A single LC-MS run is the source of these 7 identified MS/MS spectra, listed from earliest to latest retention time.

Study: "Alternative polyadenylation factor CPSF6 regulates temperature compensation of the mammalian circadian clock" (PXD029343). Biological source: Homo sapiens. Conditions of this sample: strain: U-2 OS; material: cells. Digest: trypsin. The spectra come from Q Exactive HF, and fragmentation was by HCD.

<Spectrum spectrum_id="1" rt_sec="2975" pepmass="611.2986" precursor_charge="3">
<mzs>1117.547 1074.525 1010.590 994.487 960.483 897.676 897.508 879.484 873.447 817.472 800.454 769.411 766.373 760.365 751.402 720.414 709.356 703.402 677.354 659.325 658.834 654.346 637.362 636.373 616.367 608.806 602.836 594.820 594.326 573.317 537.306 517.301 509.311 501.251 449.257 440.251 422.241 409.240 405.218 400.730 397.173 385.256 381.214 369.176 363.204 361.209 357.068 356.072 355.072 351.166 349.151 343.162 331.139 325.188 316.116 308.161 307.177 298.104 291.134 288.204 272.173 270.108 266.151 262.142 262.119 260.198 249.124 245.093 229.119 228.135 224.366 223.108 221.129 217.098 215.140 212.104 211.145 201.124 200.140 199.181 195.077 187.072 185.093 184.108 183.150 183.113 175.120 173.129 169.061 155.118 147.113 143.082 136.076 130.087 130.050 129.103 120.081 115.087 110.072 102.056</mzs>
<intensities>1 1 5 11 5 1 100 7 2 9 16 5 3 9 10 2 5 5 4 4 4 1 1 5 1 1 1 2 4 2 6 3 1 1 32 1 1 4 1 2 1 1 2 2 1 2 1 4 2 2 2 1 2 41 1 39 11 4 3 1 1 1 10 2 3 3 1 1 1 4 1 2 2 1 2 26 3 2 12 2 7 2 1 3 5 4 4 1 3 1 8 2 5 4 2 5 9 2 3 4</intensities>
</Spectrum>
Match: EGEVTTM[Oxidation]NHEDLSLLK
Chance of being right: 0.90
Assignments: 102.06 -> a1; 110.07 -> imm H; 129.10 -> y1-H2O; 130.09 -> y1-NH3; 147.11 -> y1; 169.06 -> b2-H2O; 187.07 -> b2; 260.20 -> y2; 298.10 -> b3-H2O; 316.12 -> b3; 397.17 -> b4-H2O; 400.73 -> y7-NH3^2; 409.24 -> y7^2; 658.83 -> y11^2; 677.35 -> y12-CH4SO^2; 709.36 -> y12^2; 817.47 -> y7
Likely co-fragmented peptide: NPLPPSVGVVDK, charge 2, m/z 611.35; its peaks: 212.10 -> b2; 262.14 -> y2; 325.19 -> b3; 361.21 -> y3; 422.24 -> b4; 517.30 -> y5; 616.37 -> y6; 703.40 -> y7; 800.45 -> y8; 897.51 -> y9; 1010.59 -> y10

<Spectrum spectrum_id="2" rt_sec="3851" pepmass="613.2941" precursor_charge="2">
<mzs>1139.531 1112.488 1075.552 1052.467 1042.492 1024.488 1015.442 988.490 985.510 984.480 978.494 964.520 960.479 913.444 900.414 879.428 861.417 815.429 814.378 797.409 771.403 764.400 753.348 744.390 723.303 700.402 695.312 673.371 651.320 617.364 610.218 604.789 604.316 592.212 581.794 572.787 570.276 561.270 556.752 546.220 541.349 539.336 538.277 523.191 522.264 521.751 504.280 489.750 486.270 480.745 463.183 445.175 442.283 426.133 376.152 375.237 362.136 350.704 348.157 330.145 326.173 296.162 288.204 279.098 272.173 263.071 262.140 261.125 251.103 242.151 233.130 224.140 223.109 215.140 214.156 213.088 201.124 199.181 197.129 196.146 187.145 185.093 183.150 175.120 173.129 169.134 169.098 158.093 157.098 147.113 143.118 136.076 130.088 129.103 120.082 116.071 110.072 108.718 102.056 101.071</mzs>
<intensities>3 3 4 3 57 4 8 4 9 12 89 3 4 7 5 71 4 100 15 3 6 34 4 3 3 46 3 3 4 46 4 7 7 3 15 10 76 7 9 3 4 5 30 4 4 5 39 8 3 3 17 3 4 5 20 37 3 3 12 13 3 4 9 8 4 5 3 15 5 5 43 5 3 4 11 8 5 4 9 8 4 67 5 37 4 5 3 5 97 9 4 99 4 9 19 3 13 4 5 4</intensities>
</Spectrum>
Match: LPDFSFQEDK
Chance of being right: 0.90
Assignments: 101.07 -> imm Q; 102.06 -> imm E; 120.08 -> imm F; 129.10 -> y1-H2O; 130.09 -> y1-NH3; 147.11 -> y1; 183.15 -> a2; 262.14 -> y2; 326.17 -> b3; 556.75 -> y9^2; 753.35 -> y6; 900.41 -> y7; 1015.44 -> y8; 1112.49 -> y9

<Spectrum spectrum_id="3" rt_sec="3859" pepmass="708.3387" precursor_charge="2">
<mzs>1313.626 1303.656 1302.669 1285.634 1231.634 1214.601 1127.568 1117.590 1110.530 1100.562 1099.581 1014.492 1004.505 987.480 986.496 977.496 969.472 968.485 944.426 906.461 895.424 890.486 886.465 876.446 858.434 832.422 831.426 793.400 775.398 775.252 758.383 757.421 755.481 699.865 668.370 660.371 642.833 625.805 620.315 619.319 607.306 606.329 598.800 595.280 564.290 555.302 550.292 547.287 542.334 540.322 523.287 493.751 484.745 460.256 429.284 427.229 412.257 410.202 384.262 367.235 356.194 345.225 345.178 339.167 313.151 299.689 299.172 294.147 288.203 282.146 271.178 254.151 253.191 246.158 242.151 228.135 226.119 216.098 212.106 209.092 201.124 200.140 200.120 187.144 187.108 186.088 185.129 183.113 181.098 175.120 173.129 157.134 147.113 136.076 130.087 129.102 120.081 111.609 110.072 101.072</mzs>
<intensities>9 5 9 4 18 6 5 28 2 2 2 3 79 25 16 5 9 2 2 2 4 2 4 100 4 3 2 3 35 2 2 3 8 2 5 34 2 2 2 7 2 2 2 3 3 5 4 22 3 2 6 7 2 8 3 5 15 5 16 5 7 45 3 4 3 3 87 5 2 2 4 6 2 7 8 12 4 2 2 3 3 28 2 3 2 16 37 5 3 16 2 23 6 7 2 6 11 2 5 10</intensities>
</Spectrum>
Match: [Gln->pyro-Glu]-QPPSQFEPLDM[Oxidation]K
Chance of being right: 0.90
Assignments: 101.07 -> imm Q; 120.08 -> imm F; 129.10 -> y1-H2O; 130.09 -> y1-NH3; 147.11 -> y1; 181.10 -> a2; 209.09 -> b2; 294.15 -> y2; 345.18 -> y3-CH4SO; 595.28 -> y10-H2O^2; 619.32 -> y5; 831.43 -> y7-CH4SO; 895.42 -> y7; 1110.53 -> y9

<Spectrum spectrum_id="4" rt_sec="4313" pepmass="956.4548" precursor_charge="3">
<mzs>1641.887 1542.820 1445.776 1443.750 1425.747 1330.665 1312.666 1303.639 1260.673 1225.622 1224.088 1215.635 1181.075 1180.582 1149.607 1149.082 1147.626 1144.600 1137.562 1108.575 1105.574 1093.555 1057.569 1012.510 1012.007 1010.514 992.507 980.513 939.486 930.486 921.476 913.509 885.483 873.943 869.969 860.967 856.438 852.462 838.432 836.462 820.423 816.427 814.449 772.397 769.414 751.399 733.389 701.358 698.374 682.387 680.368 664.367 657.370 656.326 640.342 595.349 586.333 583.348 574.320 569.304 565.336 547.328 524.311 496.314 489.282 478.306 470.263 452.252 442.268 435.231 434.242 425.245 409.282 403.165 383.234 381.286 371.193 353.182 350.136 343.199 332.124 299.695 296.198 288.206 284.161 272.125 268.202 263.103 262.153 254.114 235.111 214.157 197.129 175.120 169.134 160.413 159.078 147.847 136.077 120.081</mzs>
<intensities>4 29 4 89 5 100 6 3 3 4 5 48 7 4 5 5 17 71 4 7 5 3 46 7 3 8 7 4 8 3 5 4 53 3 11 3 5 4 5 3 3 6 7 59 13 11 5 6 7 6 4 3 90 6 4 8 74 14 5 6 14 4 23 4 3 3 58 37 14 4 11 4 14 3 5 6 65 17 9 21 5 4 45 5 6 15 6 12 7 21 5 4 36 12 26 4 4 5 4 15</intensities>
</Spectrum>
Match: FDSASSSYYLDM[Oxidation]HSLPHVINPVESR
Chance of being right: 0.90
Assignments: 120.08 -> imm F; 136.08 -> imm Y; 175.12 -> y1; 235.11 -> a2; 262.15 -> y2; 263.10 -> b2; 332.12 -> b3-H2O; 350.14 -> b3; 403.17 -> b4-H2O; 569.30 -> y5-H2O; 574.32 -> y10^2; 701.36 -> y6; 814.45 -> y7; 816.43 -> y14^2; 873.94 -> y15^2; 913.51 -> y8; 921.48 -> y16-H2O^2; 930.49 -> y16^2; 1012.01 -> y17^2; 1012.51 -> y17^2 isotope; 1093.56 -> y18^2; 1147.63 -> y10; 1180.58 -> y20^2; 1181.08 -> y20^2 isotope; 1224.09 -> y21^2
Likely co-fragmented peptide: SSPVVIDASTAIDAPSNLR, charge 2, m/z 957.01; its peaks: 272.13 -> b3; 288.21 -> y2; 371.19 -> b4; 470.26 -> b5; 489.28 -> y4; 583.35 -> b6; 586.33 -> y5; 657.37 -> y6; 698.37 -> b7; 769.41 -> b8; 772.40 -> y7; 885.48 -> y8; 1057.57 -> y10; 1144.60 -> y11; 1215.64 -> y12; 1330.67 -> y13; 1443.75 -> y14; 1542.82 -> y15; 1641.89 -> y16

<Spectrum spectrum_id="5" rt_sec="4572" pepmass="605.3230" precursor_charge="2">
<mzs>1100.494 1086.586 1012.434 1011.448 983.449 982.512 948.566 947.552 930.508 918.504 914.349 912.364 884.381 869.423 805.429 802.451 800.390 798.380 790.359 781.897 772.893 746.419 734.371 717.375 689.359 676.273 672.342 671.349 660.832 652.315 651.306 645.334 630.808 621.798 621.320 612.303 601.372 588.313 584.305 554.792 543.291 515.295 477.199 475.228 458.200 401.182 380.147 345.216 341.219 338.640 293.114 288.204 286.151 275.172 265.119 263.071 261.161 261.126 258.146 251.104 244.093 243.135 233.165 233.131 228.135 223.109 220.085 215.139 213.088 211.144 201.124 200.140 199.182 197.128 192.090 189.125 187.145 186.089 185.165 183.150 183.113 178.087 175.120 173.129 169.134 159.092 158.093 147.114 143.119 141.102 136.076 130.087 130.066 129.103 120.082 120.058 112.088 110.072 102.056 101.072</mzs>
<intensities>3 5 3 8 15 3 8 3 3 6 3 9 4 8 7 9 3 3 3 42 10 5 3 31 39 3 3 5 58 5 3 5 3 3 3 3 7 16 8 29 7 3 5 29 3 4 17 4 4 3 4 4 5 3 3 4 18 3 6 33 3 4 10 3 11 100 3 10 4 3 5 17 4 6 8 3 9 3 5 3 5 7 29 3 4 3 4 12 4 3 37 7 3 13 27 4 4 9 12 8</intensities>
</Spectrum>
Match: NLIAFTM[Oxidation]DLR
Chance of being right: 0.90
Assignments: 112.09 -> imm R-NH3; 120.08 -> imm F; 158.09 -> y1-NH3; 175.12 -> y1; 200.14 -> a2; 228.14 -> b2; 288.20 -> y2; 341.22 -> b3; 798.38 -> y6; 869.42 -> y7; 918.50 -> y8-CH4SO; 982.51 -> y8

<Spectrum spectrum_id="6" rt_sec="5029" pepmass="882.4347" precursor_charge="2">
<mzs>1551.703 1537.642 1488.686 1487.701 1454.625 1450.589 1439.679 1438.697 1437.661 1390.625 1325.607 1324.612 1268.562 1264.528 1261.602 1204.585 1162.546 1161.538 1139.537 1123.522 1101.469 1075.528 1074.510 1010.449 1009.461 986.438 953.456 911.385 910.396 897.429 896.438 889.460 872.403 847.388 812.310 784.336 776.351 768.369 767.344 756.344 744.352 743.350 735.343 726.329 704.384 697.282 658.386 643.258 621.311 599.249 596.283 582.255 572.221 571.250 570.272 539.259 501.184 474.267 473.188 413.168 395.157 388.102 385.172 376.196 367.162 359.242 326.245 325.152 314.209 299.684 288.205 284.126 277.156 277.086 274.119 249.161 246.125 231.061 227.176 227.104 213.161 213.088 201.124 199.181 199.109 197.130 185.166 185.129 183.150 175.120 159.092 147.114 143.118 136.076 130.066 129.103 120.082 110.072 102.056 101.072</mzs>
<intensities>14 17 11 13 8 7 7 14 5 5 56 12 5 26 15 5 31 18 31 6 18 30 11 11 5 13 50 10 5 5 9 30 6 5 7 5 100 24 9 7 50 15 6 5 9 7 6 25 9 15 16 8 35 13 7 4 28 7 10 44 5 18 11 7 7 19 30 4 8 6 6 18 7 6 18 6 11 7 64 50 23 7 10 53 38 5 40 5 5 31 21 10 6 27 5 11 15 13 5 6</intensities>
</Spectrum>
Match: IVPEGEWGQFM[Oxidation]DALR
Chance of being right: 0.99
Assignments: 101.07 -> imm Q; 102.06 -> imm E; 120.08 -> imm F; 159.09 -> imm W; 175.12 -> y1; 185.17 -> a2; 213.16 -> b2; 284.13 -> int(PEG); 288.21 -> y2; 359.24 -> y3; 413.17 -> int(PEGE); 474.27 -> y4; 570.27 -> y9^2; 599.25 -> int(PEGEW); 621.31 -> y5; 744.35 -> y13-CH4SO^2; 767.34 -> y13-H2O^2; 768.37 -> y6; 776.35 -> y13^2; 889.46 -> y8-CH4SO; 896.44 -> y7; 953.46 -> y8; 1139.54 -> y9; 1204.59 -> y10-CH4SO; 1261.60 -> y11-CH4SO; 1268.56 -> y10; 1325.61 -> y11; 1454.63 -> y12; 1487.70 -> y13-CH4SO; 1551.70 -> y13
Likely co-fragmented peptide: LISWYDNEFGYSNR, charge 2, m/z 882.41; its peaks: 227.18 -> b2; 314.21 -> b3; 376.20 -> y3; 539.26 -> y4; 596.28 -> y5; 743.35 -> y6; 986.44 -> y8; 1101.47 -> y9; 1264.53 -> y10; 1537.64 -> y12

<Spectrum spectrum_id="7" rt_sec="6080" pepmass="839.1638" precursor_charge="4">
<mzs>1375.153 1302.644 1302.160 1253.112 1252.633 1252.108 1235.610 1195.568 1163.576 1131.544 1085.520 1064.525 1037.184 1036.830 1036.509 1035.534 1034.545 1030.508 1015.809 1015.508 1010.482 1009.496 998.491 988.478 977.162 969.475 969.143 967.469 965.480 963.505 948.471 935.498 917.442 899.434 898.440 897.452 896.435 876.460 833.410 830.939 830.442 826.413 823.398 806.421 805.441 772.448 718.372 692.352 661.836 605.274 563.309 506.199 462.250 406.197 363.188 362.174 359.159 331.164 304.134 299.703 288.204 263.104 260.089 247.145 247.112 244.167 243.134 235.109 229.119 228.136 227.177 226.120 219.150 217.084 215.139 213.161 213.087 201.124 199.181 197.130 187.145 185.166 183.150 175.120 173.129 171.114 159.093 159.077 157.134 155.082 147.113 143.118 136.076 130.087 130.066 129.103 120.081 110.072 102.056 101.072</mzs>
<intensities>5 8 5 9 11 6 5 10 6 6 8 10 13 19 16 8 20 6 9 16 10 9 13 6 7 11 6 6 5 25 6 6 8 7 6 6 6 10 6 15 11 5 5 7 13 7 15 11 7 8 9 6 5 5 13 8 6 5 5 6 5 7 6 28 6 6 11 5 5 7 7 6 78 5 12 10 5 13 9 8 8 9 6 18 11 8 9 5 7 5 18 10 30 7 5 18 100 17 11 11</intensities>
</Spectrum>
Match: VFDSGVM[Oxidation]VIELQSHKEEEM[Oxidation]VASALETVSEK
Chance of being right: 0.99
Assignments: 101.07 -> imm Q; 102.06 -> imm E; 110.07 -> imm H; 120.08 -> imm F; 129.10 -> y1-H2O; 130.07 -> y2-NH3^2; 130.09 -> y1-NH3; 143.12 -> int(VA-CO); 147.11 -> y1; 159.08 -> int(AS); 171.11 -> int(VA); 173.13 -> int(TV-CO); 185.17 -> int(VI-CO); 201.12 -> int(TV); 213.16 -> int(VI); 215.14 -> int(IE-CO); 217.08 -> int(SE); 219.15 -> a2; 235.11 -> int(FD-CO); 243.13 -> int(IE); 247.11 -> int(VM[Oxidation]); 247.15 -> b2; 260.09 -> int(DSG); 263.10 -> int(FD); 304.13 -> int(GVM[Oxidation]); 359.16 -> int(DSGV); 362.17 -> b3; 363.19 -> y3; 462.25 -> y4; 563.31 -> y5; 692.35 -> y6; 805.44 -> y7; 876.46 -> y8; 898.44 -> y16^2; 899.43 -> b16-H2O^2; 963.51 -> y9; 969.14 -> y26^3; 969.48 -> y26^3 isotope; 1010.48 -> y18^2; 1034.55 -> y10; 1036.51 -> y28^3; 1085.52 -> y29^3; 1163.58 -> y21-CH4SO^2; 1195.57 -> y21^2; 1252.11 -> y22^2; 1375.15 -> y24^2